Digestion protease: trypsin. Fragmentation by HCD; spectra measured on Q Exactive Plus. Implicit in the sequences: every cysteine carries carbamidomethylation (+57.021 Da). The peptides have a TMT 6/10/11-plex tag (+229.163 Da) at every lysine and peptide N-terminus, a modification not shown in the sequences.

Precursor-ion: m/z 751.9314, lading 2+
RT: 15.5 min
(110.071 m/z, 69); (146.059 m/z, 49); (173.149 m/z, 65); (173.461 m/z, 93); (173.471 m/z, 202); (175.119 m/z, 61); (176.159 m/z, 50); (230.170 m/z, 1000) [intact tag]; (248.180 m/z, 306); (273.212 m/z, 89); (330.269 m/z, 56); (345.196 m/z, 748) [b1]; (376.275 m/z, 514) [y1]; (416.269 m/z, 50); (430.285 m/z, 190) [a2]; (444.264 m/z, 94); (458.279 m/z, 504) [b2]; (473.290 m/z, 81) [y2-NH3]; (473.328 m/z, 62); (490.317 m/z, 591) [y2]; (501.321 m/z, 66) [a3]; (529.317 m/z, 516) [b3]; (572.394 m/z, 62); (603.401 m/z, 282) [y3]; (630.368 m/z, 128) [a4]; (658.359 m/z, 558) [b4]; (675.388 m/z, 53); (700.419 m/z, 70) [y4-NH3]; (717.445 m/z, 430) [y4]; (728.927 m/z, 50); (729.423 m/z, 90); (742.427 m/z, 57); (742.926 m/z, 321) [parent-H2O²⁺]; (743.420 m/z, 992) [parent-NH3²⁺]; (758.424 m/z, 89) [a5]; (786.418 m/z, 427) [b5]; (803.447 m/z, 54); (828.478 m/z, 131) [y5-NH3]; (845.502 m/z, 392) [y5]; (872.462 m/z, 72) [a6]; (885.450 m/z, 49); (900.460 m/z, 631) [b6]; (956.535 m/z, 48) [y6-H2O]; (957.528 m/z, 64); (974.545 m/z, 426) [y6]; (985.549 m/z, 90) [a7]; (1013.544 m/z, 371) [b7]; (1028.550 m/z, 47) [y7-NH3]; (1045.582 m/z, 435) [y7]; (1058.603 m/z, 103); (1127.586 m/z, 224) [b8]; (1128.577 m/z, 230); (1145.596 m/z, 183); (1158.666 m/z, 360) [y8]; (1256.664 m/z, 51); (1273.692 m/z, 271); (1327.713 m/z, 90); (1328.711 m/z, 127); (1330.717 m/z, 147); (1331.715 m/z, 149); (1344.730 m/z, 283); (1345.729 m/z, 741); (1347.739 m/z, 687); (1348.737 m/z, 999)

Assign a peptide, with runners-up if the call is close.
DLAEQNINK (near certain)

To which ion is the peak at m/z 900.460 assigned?
The m/z 900.460 peak is b6, meaning the first 6 residues (DLAEQN), charge 1+.

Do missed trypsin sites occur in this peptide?
No site was missed.

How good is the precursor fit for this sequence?
-1.6 ppm, based on a calculated m/z of 751.9326.